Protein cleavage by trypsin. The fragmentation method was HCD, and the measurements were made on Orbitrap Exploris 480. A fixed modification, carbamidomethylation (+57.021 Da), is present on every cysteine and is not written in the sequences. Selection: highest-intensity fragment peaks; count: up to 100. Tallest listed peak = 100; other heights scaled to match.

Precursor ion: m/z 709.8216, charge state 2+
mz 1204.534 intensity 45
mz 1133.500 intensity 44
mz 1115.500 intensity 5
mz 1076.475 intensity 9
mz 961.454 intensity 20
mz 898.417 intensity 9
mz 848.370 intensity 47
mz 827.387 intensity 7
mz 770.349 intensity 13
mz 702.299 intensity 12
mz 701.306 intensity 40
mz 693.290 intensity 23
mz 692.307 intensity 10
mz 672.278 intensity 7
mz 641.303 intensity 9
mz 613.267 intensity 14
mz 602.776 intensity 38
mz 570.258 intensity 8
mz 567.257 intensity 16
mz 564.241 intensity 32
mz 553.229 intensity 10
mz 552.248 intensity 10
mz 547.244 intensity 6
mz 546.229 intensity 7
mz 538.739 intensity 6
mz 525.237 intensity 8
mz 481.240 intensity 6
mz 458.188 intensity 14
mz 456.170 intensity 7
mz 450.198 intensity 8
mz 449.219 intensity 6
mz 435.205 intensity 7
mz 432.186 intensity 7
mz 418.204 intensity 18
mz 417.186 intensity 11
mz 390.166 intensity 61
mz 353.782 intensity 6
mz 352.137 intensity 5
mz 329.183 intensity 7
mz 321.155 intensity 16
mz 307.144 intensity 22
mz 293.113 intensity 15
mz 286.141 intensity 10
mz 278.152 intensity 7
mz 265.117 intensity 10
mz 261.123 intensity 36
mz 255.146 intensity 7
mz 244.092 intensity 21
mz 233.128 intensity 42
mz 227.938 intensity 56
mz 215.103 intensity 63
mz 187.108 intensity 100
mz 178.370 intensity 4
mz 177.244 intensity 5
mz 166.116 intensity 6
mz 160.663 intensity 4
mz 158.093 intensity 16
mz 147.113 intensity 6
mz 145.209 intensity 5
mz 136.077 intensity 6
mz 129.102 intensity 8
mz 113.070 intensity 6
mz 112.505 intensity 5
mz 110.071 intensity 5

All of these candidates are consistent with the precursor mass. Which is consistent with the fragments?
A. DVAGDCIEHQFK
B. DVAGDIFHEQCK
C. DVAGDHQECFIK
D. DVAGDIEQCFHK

B, namely DVAGDIFHEQCK. The number of matched b and y ions is 12 for A, 17 for B, 12 for C and 13 for D.

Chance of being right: 0.99
Matched peaks: immonium H = 110.071; y1-H2O = 129.102; y1 = 147.113; a2 = 187.108; b2 = 215.103; int. AGD = 244.092; b3 = 286.141; y2 = 307.144; y3 = 435.205; b5 = 458.188; y7^2+ = 481.240; y8^2+ = 538.739; y4-H2O = 546.229; y4 = 564.241; y9^2+ = 567.257; y10^2+ = 602.776; y5 = 701.306; y6 = 848.370; y7 = 961.454; y8 = 1076.475; y9-H2O = 1115.500; y9 = 1133.500; y10 = 1204.534